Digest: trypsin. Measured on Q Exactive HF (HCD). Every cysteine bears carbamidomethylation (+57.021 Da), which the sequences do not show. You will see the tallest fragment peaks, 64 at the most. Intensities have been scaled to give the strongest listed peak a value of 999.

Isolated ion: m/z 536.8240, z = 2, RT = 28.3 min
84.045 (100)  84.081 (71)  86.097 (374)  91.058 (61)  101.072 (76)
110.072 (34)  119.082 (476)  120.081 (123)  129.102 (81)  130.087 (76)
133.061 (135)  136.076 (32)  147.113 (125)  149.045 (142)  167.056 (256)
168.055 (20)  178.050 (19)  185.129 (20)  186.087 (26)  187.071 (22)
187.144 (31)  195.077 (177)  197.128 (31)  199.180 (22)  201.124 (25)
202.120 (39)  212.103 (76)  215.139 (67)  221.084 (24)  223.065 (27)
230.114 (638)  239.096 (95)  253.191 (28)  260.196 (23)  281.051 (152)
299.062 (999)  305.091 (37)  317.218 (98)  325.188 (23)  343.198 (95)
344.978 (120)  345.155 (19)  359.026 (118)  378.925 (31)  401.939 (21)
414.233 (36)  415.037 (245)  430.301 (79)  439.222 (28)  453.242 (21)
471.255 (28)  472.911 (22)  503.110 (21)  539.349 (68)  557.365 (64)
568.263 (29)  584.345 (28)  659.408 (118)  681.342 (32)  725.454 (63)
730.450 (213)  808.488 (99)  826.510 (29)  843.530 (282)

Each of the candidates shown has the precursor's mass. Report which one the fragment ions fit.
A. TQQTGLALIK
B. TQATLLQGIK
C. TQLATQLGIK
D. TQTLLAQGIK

C; TQLATQLGIK. Counting the matched b and y ions gives 4 for A, 5 for B, 10 for C and 5 for D.

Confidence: 0.99
Labelled peaks: {"immonium Q-NH3": 84.045, "immonium K-NH3": 84.081, "immonium L/I": 86.097, "immonium Q": 101.072, "y1-H2O": 129.102, "y1-NH3": 130.087, "y1": 147.113, "a2": 202.120, "b2-H2O": 212.103, "b2": 230.114, "y2": 260.196, "y3": 317.218, "b3-H2O": 325.188, "b3": 343.198, "b4": 414.233, "y4": 430.301, "y6": 659.408, "y7": 730.450, "y8-NH3": 826.510, "y8": 843.530}